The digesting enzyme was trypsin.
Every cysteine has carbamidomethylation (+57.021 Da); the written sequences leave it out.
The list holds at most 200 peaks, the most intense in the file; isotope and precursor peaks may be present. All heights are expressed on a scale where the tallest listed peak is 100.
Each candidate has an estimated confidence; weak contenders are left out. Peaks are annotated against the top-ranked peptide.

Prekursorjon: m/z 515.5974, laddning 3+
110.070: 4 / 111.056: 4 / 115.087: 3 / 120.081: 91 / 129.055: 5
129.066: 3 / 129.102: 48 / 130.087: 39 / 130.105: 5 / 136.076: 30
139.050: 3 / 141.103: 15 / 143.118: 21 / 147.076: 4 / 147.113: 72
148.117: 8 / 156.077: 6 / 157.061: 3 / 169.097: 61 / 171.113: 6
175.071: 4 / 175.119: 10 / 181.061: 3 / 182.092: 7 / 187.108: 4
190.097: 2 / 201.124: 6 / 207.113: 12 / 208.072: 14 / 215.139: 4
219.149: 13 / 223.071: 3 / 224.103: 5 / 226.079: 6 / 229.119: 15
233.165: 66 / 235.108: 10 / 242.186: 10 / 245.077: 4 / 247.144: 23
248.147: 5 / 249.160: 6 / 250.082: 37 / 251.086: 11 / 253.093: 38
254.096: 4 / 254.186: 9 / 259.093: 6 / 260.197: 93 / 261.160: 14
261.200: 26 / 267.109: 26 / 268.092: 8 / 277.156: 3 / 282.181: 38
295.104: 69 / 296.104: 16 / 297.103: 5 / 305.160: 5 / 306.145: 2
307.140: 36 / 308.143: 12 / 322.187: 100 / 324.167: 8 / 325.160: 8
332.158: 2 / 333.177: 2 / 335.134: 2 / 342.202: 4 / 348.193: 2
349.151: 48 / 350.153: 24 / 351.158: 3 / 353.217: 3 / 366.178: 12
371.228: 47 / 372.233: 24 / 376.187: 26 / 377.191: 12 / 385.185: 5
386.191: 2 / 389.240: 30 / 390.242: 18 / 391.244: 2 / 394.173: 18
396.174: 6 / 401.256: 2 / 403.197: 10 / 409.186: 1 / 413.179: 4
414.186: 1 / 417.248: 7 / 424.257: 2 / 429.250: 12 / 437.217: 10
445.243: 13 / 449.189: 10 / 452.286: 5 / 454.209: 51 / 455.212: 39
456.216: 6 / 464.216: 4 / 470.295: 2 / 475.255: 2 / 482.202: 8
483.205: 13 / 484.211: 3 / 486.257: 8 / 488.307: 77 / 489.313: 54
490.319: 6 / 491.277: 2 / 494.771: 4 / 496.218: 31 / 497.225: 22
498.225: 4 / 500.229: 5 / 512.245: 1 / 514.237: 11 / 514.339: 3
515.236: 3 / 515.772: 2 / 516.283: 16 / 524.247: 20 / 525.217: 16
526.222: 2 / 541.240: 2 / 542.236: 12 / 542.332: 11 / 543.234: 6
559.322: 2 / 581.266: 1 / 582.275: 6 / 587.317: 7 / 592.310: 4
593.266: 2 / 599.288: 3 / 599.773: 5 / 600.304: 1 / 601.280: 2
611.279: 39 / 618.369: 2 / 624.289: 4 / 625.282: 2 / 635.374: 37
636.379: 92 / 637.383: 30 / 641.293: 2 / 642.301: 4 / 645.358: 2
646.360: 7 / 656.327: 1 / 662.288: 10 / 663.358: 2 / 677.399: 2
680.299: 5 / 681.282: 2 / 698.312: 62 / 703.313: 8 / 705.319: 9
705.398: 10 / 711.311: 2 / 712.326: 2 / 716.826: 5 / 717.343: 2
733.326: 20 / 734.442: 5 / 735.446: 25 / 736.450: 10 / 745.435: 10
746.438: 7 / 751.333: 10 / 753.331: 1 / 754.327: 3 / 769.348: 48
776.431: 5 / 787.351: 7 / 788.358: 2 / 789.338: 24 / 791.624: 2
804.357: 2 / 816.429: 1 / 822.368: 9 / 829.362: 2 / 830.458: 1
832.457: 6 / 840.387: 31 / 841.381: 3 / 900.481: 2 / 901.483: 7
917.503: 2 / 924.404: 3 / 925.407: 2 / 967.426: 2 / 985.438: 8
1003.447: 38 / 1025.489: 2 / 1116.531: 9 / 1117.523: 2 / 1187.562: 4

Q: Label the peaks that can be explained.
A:
322.187 → y2
120.081 → immonium F
233.165 → a2
698.312 → y6
769.348 → y7
611.279 → y5
1003.447 → y9
282.181 → int. LPA
840.387 → y8
136.076 → immonium Y
524.247 → y4
516.283 → int. PAIYA
261.160 → b2
445.243 → int. PAIY
429.250 → b4
542.332 → b5
437.217 → y3
175.119 → y1
705.398 → b6
751.333 → y7-H2O
822.368 → y8-H2O
1116.531 → y10
985.438 → y9-H2O
587.317 → int. PAIYAA
776.431 → b7
305.160 → y2-NH3
680.299 → y6-H2O
1187.562 → y11
514.339 → a5
348.193 → int. AIY
677.399 → a6
401.256 → a4
681.282 → y6-NH3
306.145 → y5²⁺
593.266 → y5-H2O

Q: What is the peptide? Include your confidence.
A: FLPAIYAASSSDFR (near certain)
Likely co-fragmented peptide: GLEDVISFSSVHWHMGEK, 4+, precursor 515.25. Ions: y1 147.113, b2 171.113, y3 333.177, y4 464.216, y5 601.280, y6 787.351